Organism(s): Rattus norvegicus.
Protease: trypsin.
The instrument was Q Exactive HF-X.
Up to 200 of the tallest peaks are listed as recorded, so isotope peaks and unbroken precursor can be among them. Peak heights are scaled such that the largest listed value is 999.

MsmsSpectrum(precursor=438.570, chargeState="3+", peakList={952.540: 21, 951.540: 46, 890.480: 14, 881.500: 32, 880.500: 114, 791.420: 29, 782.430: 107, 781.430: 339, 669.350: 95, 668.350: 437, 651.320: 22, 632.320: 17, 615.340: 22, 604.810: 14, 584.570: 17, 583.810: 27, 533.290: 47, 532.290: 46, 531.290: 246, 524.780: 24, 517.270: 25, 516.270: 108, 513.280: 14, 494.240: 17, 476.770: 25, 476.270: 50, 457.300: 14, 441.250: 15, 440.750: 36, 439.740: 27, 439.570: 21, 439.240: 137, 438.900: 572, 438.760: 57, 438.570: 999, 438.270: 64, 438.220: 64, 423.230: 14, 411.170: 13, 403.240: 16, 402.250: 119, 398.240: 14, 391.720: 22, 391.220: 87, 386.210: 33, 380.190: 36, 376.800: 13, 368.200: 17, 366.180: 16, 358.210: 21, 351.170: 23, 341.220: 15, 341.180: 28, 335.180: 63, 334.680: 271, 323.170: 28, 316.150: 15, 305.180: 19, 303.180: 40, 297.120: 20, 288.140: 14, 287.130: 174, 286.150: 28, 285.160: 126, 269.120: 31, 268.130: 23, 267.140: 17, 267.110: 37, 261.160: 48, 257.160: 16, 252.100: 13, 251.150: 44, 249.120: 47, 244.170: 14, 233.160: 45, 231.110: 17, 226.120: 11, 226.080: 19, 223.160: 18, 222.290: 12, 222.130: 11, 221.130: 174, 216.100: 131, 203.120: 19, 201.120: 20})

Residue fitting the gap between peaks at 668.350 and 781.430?
A difference of 113.080 is observed; it matches leucine or isoleucine (L/I), residue mass 113.084.

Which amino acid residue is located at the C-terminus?
That is arginine (R).

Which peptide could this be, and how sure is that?
FTNAVIHEVQR
Certainty: very high, 99%
Competing matches: -

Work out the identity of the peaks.
303.18 y2+
402.25 y3+
531.29 y4+
668.35 y5+
334.68 y5++
781.43 y6+
391.22 y6++
880.50 y7+
440.75 y7++
951.54 y8+
476.27 y8++
533.29 y9++
583.81 y10++
249.12 b2+
286.15 y2-NH3+
513.28 y4-H2O+
651.32 y5-NH3+
524.78 y9-NH3++
231.11 b2-H2O+
221.13 a2+
438.57 prec+++
216.10 int TN
251.15 int IH
267.11 int HE
366.18 int HEV
380.19 int IHE
398.24 int NAVI
494.24 int HEVQ
335.18 y5++ M+1
391.72 y6++ M+1
438.90 prec+++ M+1
441.25 y7++ M+1
476.77 y8++ M+1
532.29 y4+ M+1
669.35 y5+ M+1
782.43 y6+ M+1
881.50 y7+ M+1
952.54 y8+ M+1